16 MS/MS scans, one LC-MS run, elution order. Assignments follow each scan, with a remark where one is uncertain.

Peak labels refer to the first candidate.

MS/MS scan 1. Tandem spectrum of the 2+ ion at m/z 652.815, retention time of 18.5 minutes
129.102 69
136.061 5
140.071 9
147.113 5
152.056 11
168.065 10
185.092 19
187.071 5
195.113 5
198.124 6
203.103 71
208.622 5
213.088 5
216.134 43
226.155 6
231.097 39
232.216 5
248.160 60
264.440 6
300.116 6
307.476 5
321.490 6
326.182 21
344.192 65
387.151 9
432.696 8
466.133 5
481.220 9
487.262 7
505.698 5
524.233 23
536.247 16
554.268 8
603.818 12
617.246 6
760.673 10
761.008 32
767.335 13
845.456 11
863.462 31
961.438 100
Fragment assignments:
y1 +K	147.113
y2 +T	248.160
y7	767.335
y8++ +P	432.696
y9 +P	961.438
y9++	481.220
b2 +SK	216.134
b3 +Q	344.192
y1-H2O	129.102
y9-H3PO4	863.462
y10-H2O++	536.247
b2-H2O	198.124
b3-H2O	326.182
internal SP	185.092
internal PP	195.113
Possible sequences:
  SKQPPPAS(+79.97)SPTK (0.40)
  SKQPPPASS(+79.97)PTK (0.40)
  SKQPPPASSPT(+79.97)K (0.20)

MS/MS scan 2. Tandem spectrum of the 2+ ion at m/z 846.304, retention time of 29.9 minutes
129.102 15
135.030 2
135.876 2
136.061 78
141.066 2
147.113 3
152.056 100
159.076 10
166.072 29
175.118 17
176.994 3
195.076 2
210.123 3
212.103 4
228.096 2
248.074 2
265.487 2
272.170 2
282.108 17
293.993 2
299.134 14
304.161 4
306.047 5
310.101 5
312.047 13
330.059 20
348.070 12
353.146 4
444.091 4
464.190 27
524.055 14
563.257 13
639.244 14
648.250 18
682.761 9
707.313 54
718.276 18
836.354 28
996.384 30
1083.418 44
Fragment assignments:
y1 +R	175.118
y2 +E	304.161
y3 +C(+57.02)	464.190
y4 +V	563.257
y6 +GS	707.313
y7 +E	836.354
y8 +C(+57.02)	996.384
y9 +S	1083.418
y11++ +PD	648.250
b2 +AS	159.076
y11-H2O++	639.244
y12-H3PO4++	682.761
y13-H3PO4++	718.276
b2-H2O	141.066
b3-H2O	212.103
b4-H3PO4	299.134
Possible sequences:
  ASAS(+79.97)PDSC(+57.02)EGSVC(+57.02)ER (0.99)

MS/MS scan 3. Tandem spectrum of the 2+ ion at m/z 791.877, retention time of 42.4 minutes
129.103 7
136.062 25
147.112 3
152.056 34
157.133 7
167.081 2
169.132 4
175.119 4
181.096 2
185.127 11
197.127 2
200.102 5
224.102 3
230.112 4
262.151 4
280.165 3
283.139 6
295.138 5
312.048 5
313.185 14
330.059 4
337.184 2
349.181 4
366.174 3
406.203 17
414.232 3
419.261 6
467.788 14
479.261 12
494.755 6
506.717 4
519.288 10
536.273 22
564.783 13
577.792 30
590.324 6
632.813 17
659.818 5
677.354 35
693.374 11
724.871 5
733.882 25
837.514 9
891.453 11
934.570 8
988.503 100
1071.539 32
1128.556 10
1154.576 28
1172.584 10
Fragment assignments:
y1 +R	175.119
y2 +S	262.151
y3 +S	349.181
y4 +G	406.203
y5 +L	519.288
y6 +A	590.324
y7 +S	677.354
y9 +VD	891.453
y10 +P	988.503
y10++	494.755
b2 +LA	185.127
b3 +Q	313.185
b4 +T	414.232
y11-H3PO4	1071.539
y11-H3PO4++	536.273
y12-H3PO4	1172.584
a2	157.133
internal PV-CO	169.132
internal PV	197.127
internal AQ	200.102
internal QT	230.112
Possible sequences:
  LAQTT(+79.97)PVDSALGSSR (0.99)

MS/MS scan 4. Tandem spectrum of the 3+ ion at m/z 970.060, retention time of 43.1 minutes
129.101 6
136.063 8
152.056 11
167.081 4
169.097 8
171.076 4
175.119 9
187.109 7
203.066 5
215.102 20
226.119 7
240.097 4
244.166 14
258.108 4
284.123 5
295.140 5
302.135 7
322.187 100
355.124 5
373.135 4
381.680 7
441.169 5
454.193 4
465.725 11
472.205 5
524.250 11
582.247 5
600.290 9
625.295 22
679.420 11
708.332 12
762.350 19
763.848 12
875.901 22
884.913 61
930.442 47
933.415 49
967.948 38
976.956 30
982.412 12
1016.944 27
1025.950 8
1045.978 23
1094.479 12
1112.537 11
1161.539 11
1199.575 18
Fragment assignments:
y1 +R	175.119
y2 +F	322.187
y4 +SD	524.250
y5 +T	625.295
y6 +H	762.350
y6++	381.680
y8 +PA	930.442
y8++	465.725
y18++	1025.950
b2 +VD	215.102
b3 +S	302.135
y10-H3PO4	1112.537
y11-H3PO4	1199.575
y11-H3PO4++	600.290
y13-H3PO4++	708.332
y16-H3PO4++	884.913
y18-H3PO4++	976.956
y18-H2O++	1016.944
b3-H2O	284.123
b5-H2O	472.205
a2	187.109
internal PA	169.097
internal DS	203.066
internal PQ	226.119
internal HTSD	441.169
Possible sequences:
  VDSSTNSS(+79.97)PSPQQSESLS(+79.97)PAHTSDFR (0.55)
  VDSSTNS(+79.97)SPSPQQSESLS(+79.97)PAHTSDFR (0.15)
  VDSSTNSSPS(+79.97)PQQSESLS(+79.97)PAHTSDFR (0.10)
  VDSSTNSS(+79.97)PSPQQSES(+79.97)LSPAHTSDFR (0.05)

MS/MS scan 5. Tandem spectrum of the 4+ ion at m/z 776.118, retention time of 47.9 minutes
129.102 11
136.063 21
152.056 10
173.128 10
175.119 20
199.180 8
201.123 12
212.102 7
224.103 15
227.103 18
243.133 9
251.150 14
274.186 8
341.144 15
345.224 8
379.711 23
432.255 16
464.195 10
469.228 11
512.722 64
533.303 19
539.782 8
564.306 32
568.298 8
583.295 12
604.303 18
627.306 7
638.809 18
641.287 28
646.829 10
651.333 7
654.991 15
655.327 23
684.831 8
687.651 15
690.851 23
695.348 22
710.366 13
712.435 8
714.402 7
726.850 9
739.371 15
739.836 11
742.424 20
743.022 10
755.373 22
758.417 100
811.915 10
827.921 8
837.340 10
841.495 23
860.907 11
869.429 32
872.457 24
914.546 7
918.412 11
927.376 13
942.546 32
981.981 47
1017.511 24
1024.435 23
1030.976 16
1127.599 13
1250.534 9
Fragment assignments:
y1 +R	175.119
y2 +V	274.186
y3 +A	345.224
y4 +S	432.255
y5 +T	533.303
y7 +PQ	758.417
y7++	379.711
y8 +N	872.457
y13++	684.831
b8	837.340
b3-H3PO4	224.103
b8-H3PO4	739.371
b11-H3PO4++	539.782
b12-H3PO4++	604.303
internal PEIE	469.228
internal PEIEV	568.298
Possible sequences:
  S(+79.97)PGSNSKVPEIEVTVEGPNNNNPQTSAVR (0.65)
  SPGSNS(+79.97)KVPEIEVTVEGPNNNNPQTSAVR (0.10)
  SPGS(+79.97)NSKVPEIEVTVEGPNNNNPQTSAVR (0.10)

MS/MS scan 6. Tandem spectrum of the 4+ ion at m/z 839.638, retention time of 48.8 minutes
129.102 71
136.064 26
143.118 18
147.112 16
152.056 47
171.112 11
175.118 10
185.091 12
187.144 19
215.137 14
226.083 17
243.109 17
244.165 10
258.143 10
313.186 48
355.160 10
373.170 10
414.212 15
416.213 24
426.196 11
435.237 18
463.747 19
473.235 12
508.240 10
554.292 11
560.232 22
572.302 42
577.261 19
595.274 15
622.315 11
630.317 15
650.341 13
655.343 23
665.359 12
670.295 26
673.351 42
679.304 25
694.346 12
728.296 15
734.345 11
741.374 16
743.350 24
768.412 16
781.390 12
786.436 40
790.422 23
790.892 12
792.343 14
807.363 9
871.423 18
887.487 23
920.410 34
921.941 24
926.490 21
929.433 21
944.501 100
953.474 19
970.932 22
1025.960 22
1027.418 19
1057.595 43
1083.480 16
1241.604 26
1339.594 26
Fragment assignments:
y1 +K	147.112
y12++	728.296
b4	416.213
b5 +G	473.235
b6 +V	572.302
b7 +T	673.351
b8 +L	786.436
b9 +T	887.487
b10 +G	944.501
b11 +I	1057.595
b13++ +NQ	650.341
y1-H2O	129.102
y2-H2O	258.143
y4-H3PO4	508.240
y5-H3PO4	595.274
y6-H3PO4	694.346
y12-H3PO4++	679.304
y17-H3PO4++	929.433
b6-H2O	554.292
b7-H2O	655.343
b8-H2O	768.412
b9-H2O++	435.237
b10-H2O	926.490
b10-H2O++	463.747
internal GI-CO	143.118
internal GI	171.112
internal PS	185.091
internal TL-CO	187.144
internal TL	215.137
internal NQ	243.109
internal KPS	313.186
internal TDGV	373.170
Possible sequences:
  KATDGVTLTGINQTGDQSLPS(+79.97)KPSSVSS(+79.97)YEK (0.25)
  KATDGVTLTGINQTGDQSLPSKPS(+79.97)SVSS(+79.97)YEK (0.25)
  KATDGVTLTGINQTGDQSLPSKPSS(+79.97)VSS(+79.97)YEK (0.25)
  KATDGVTLTGINQTGDQSLPS(+79.97)KPSSVS(+79.97)SYEK (0.05)

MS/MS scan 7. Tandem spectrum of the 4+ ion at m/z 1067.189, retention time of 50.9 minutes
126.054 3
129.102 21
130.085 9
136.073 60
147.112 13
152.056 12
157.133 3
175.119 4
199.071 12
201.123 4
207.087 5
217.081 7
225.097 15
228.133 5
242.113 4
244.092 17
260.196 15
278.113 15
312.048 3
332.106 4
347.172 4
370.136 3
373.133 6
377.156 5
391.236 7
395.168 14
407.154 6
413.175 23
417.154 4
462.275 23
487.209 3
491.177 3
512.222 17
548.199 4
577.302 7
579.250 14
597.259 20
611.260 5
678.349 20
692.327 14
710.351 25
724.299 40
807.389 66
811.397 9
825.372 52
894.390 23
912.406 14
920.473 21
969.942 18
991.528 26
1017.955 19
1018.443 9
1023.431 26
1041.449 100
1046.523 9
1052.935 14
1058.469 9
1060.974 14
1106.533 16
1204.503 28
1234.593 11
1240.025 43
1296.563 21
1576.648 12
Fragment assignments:
y1 +K	147.112
y2 +I	260.196
y3 +M	391.236
y4 +A	462.275
y5 +D	577.302
y6 +T	678.349
y7 +E	807.389
y8 +I	920.473
y9 +A	991.528
y10 +D	1106.533
y11 +Q	1234.593
b2 +HS	225.097
b4 +TS	413.175
b6 +PS	597.259
b7 +L	710.351
b8 +D	825.372
b9 +S	912.406
b10 +E	1041.449
b11 +Y	1204.503
b13++ +NE	724.299
b14 +E	1576.648
y1-H2O	129.102
y1-NH3	130.085
y19-H3PO4++	1060.974
y22-H3PO4++	1240.025
y23-H3PO4++	1296.563
b2-H2O	207.087
b4-H2O	395.168
b6-H2O	579.250
b7-H2O	692.327
b9-H2O	894.390
b10-H2O	1023.431
b10-H2O++	512.222
internal SE-H2O	199.071
internal SL	201.123
internal SE	217.081
internal LN	228.133
internal NE	244.092
internal YN	278.113
internal DSE	332.106
internal NEE	373.133
internal EYN	407.154
imm Y	136.073
Possible sequences:
  HSTSPSLDSEYNEELNEDDS(+79.97)QSDEKDQDAIETDAMIK (0.55)
  HSTSPSLDSEYNEELNEDDSQS(+79.97)DEKDQDAIETDAMIK (0.40)

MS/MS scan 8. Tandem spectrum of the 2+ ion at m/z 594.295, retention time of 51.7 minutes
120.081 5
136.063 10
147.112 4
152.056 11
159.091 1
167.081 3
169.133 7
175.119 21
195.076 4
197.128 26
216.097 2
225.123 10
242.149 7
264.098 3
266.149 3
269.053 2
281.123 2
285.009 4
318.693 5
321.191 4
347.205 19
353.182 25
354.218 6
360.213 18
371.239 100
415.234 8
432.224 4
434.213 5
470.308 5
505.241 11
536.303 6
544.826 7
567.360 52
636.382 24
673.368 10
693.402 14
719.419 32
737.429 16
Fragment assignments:
y1 +R	175.119
y3 +PV	371.239
y4 +V	470.308
y5 +P	567.360
b2 +(-17.03)-QI	225.123
b3 +Q	353.182
y6-H3PO4	636.382
y6-H3PO4++	318.693
y7-H3PO4	737.429
a2	197.128
internal IQ	242.149
internal TS(+79.97)	269.053
Possible sequences:
  (-17.03)-QIQTS(+79.97)PVPVR (0.99)

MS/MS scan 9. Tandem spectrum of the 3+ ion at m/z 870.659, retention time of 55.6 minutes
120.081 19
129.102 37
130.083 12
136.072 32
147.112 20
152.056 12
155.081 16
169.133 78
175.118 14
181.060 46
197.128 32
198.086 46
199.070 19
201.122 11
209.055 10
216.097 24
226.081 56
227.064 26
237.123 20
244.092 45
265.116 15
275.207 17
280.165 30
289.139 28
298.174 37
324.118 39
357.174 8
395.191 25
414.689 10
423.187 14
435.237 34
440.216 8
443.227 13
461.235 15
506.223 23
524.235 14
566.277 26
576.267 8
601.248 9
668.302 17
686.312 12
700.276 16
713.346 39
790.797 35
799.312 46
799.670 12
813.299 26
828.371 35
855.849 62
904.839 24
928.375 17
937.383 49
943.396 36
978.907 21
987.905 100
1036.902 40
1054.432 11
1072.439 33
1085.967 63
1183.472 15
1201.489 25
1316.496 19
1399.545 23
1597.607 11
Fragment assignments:
y1 +K	147.112
y2 +K	275.207
y3 +C(+57.02)	435.237
y4 +M	566.277
y5 +F	713.346
y5++	357.174
y6 +D	828.371
y6++	414.689
y7 +D	943.396
y8 +E	1072.439
y9 +E	1201.489
y9++	601.248
b2 +QD	244.092
b4 +PV	440.216
y1-H2O	129.102
y8-H2O	1054.432
y9-H2O	1183.472
y11-H3PO4	1399.545
y11-H3PO4++	700.276
y14-H3PO4++	904.839
y16-H3PO4++	1036.902
b2-H2O	226.081
b2-NH3	227.064
b3-NH3	324.118
b4-NH3	423.187
b5-NH3	524.235
b6-H2O	686.312
a2	216.097
internal PV-CO	169.133
internal PV	197.128
internal VT	201.122
internal TY-CO	237.123
internal TY	265.116
internal PVT-H2O	280.165
internal PVT	298.174
internal PVTY	461.235
imm F	120.081
Possible sequences:
  QDPVTYIS(+79.97)ET(+79.97)DEEDDFMC(+57.02)KK (0.98)

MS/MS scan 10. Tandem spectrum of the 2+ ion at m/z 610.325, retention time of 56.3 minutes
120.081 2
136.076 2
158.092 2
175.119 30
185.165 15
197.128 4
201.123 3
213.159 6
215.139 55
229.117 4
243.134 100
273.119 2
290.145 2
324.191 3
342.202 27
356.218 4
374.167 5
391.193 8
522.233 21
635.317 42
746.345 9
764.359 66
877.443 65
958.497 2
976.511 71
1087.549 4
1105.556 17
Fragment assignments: no assignments
Possible sequences: unassigned

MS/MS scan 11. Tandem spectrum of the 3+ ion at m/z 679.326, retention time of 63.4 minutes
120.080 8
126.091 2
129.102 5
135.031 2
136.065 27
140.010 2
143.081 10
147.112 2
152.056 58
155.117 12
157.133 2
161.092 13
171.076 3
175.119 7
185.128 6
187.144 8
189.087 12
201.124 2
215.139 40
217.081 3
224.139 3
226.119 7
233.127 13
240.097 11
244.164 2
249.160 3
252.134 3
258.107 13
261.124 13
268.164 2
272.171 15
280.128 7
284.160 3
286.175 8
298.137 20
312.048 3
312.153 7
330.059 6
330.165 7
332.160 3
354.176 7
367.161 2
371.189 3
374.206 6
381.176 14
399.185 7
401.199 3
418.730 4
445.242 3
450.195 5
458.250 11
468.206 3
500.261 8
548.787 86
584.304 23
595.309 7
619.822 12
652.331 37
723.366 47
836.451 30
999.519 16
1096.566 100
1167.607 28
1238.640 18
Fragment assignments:
y1 +R	175.119
y2 +P	272.171
y3 +W	458.250
y4 +H	595.309
y5 +G	652.331
y6 +A	723.366
y7 +L	836.451
y7++	418.730
y8 +Y	999.519
y8++	500.261
y9 +P	1096.566
y9++	548.787
y10 +A	1167.607
y10++	584.304
y11 +A	1238.640
y11++	619.822
b2 +TS	189.087
b2-H2O	171.076
b3-H3PO4	258.107
b4-H3PO4	371.189
a2	161.092
internal AA	143.081
internal LA-CO	157.133
internal LA	185.128
internal TL-CO	187.144
internal TL	215.139
internal DT	217.081
internal PY-CO	233.127
internal PY	261.124
internal TLA-H2O	268.164
internal TLA	286.175
internal LDT-H2O	312.153
internal LDT	330.165
internal APY	332.160
internal PYL	374.206
internal DTLA	401.199
internal APYL	445.242
Possible sequences:
  TSS(+79.97)LDTLAAPYLAGHWPR (0.80)
  TSSLDT(+79.97)LAAPYLAGHWPR (0.10)
  TS(+79.97)SLDTLAAPYLAGHWPR (0.05)

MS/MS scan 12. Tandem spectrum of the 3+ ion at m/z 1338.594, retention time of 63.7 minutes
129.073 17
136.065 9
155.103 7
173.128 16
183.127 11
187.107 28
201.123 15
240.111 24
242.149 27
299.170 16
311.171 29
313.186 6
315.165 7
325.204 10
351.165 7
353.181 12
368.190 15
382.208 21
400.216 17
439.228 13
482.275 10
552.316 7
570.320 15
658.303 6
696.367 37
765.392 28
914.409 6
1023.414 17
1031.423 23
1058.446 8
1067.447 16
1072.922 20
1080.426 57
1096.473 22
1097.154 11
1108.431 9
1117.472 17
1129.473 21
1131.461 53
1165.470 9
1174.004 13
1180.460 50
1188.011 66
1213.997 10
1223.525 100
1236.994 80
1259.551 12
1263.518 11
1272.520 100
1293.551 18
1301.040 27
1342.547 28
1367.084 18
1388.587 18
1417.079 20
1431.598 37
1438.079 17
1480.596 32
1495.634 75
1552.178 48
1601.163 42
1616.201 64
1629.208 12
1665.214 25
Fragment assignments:
y2 +AP	187.107
y4 +AG	315.165
b6	696.367
b9 +S(+79.97)GC(+57.02)	1080.426
b21++	1180.460
b22++ +L	1236.994
b23++ +A	1272.520
b24++ +G	1301.040
b27++ +TEE	1480.596
b29++ +QL	1601.163
b30++ +Q	1665.214
b7-H3PO4	765.392
b19-H3PO4++	1031.423
b21-H3PO4++	1131.461
b22-H3PO4++	1188.011
b23-H3PO4++	1223.525
b23-H2O++	1263.518
b25-H2O++	1342.547
b26-H3PO4++	1367.084
b27-H3PO4++	1431.598
b28-H3PO4++	1495.634
b29-H3PO4++	1552.178
b30-H3PO4++	1616.201
internal LS-CO	173.128
internal LS	201.123
internal QL	242.149
internal LQG	299.170
internal LAGA	313.186
internal DIPR	482.275
Possible sequences:
  VDIPRDS(+79.97)GC(+57.02)FEGSESGRDDAELAGTEEQLQGLSLAGAP (0.65)
  VDIPRDSGC(+57.02)FEGS(+79.97)ESGRDDAELAGTEEQLQGLSLAGAP (0.15)
  VDIPRDSGC(+57.02)FEGSES(+79.97)GRDDAELAGTEEQLQGLSLAGAP (0.10)

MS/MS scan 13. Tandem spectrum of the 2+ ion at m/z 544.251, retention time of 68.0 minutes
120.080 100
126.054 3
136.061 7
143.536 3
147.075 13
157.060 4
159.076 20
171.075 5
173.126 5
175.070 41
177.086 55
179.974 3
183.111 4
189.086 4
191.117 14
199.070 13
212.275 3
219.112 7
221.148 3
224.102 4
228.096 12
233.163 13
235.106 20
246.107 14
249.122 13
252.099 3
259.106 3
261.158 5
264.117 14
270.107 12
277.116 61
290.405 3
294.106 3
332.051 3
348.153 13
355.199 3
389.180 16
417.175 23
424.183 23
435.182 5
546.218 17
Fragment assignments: no assignments
Possible sequences: not identified

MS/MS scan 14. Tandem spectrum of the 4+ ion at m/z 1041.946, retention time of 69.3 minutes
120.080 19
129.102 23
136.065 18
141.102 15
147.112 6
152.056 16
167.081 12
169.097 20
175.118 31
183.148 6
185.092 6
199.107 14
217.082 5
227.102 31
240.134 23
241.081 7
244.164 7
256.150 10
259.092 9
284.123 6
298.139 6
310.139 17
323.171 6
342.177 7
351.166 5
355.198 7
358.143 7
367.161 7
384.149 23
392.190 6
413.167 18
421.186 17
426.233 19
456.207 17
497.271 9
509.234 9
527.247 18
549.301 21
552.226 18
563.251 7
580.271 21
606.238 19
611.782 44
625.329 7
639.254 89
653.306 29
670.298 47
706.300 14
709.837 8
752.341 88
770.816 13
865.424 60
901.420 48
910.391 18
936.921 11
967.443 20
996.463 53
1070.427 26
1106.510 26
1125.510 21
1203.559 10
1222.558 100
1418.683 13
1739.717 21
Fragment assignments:
y1 +R	175.118
y3 +MD	421.186
y4 +M	552.226
y5 +S	639.254
y6 +L	752.341
y7 +I	865.424
y8 +M	996.463
y9 +E	1125.510
y9++	563.251
y10 +P	1222.558
y10++	611.782
b3 +KEP	355.198
b6 +DAE	670.298
b9 +PAE	967.443
b13++	706.300
b14++ +E	770.816
b16 +AQ	1739.717
y11-H3PO4++	653.306
y12-H3PO4	1418.683
y12-H3PO4++	709.837
y16-H3PO4++	901.420
y17-H3PO4++	936.921
b2-H2O	240.134
b3-H2O++	169.097
b4-NH3++	227.102
internal TD	217.082
internal EE-H2O	241.081
internal EE	259.092
internal PDA	284.123
internal AEP	298.139
internal PEM	358.143
internal PNGD	384.149
internal EPDA	413.167
internal PAATD	456.207
internal PAATDA	527.247
Possible sequences:
  KEPDAEPAEGEEEEAQPAATDAPNGDLT(+79.97)PEMILSMMDR (0.99)

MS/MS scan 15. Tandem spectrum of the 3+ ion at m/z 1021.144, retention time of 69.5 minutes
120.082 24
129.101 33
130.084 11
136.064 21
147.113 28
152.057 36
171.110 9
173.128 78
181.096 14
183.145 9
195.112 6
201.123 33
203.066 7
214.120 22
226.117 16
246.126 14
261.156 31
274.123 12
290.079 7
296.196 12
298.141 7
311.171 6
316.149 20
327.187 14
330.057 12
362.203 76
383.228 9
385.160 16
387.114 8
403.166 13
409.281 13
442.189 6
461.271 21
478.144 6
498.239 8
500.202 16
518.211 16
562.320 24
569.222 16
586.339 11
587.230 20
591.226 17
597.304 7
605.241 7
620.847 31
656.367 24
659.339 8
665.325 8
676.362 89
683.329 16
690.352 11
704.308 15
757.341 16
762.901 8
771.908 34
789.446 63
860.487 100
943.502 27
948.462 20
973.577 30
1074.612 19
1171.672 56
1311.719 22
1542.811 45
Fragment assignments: no assignments
Possible sequences: unassigned

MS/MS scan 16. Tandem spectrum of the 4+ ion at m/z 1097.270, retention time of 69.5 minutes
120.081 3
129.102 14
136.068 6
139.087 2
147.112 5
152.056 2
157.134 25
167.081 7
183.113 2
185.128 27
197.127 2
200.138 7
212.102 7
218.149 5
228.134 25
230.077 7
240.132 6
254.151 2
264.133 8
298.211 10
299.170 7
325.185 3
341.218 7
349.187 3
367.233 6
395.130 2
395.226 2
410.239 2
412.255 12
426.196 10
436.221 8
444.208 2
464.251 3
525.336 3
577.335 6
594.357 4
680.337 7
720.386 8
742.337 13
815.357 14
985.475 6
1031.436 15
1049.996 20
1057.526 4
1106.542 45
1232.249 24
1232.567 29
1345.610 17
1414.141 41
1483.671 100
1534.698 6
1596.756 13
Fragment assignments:
y1 +K	147.112
y2 +A	218.149
y3 +M	349.187
y4 +S	436.221
y7 +SYE	815.357
y9 +TD	1031.436
y13	1483.671
y13++	742.337
y14 +I	1596.756
y32+++	1232.249
b2 +AL	185.128
b3 +I	298.211
b4 +N	412.255
b5 +L	525.336
y1-H2O	129.102
y2-H2O	200.138
b4-NH3	395.226
b6-H3PO4	594.357
a2	157.134
internal PN	212.102
internal IN	228.134
internal ND	230.077
internal IPN	325.185
internal LIN	341.218
internal NLS(+79.97)	395.130
imm F	120.081
Possible sequences:
  ALINLS(+79.97)PPSMVVQKPDYLNDFTHEIPNIQTDSYESMAK (0.60)
  ALINLSPPS(+79.97)MVVQKPDYLNDFTHEIPNIQTDSYESMAK (0.10)
  ALINLSPPSMVVQKPDY(+79.97)LNDFTHEIPNIQTDSYESMAK (0.10)
  ALINLSPPSMVVQKPDYLNDFT(+79.97)HEIPNIQTDSYESMAK (0.05)

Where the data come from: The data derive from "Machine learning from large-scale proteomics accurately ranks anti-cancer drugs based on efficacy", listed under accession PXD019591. The origin of the sample is Homo sapiens. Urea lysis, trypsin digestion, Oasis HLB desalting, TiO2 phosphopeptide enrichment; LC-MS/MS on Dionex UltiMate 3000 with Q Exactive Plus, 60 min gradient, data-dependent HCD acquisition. The protease here was trypsin. Mass spectrometer: Q Exactive Plus.